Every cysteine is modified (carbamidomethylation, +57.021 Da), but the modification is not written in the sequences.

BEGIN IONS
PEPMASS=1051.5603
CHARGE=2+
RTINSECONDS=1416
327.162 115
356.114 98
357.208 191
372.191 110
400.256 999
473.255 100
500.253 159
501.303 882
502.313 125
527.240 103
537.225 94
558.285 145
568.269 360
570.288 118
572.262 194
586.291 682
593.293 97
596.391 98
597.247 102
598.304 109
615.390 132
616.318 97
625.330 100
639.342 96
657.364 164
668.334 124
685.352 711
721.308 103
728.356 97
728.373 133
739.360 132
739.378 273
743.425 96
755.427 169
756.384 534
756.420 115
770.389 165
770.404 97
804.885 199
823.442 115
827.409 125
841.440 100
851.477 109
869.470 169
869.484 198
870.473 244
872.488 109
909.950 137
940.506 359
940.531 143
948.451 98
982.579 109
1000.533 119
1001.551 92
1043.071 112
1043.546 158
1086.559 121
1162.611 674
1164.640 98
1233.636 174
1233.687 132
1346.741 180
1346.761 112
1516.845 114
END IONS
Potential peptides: {"VNDSGIVALAYQQELTPGVK": "90%"}
Modifications: none; Explained intensity: 52%; Cleavages seen: 8 of 19; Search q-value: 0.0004; Source protein: Porin (DAPK24_021260, A0AAV5R4M3); Location: 236-255; Neutral mass: 2101.106 Da; Residues the ladder does not order: V1-I6, Y11-Q13, E14-L15, P17-K20
Fragment annotation:
| m/z | ion |
|---|---|
| 400.256 | y4 |
| 501.303 | y5 |
| 558.285 | a6 |
| 568.269 | b6-H2O |
| 586.291 | b6 |
| 668.334 | b7-NH3 |
| 685.352 | b7 |
| 739.360 | b8-NH3 |
| 743.425 | y7 |
| 756.384 | b8 |
| 851.477 | b9-H2O |
| 869.470 | b9 |
| 940.506 | b10 |
| 1086.559 | b11-NH3 |
| 1162.611 | y10 |
| 1233.636 | y11 |
| 1346.741 | y12 |
| 1516.845 | y14 |

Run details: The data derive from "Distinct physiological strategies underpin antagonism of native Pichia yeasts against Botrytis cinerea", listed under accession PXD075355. The study's record names Pichia kudriavzevii and Pichia kluyveri. Tryptic peptides (200 ng) separated on nanoElute C18 column with 20-min gradient; timsTOF Pro 2, DDA-PASEF, m/z 100–1700, label-free; identification with PEAKS. Conditions of this sample: material: cells from culture; treatment: mono-culture. Protease for the digest: trypsin. The instrument was timsTOF Pro.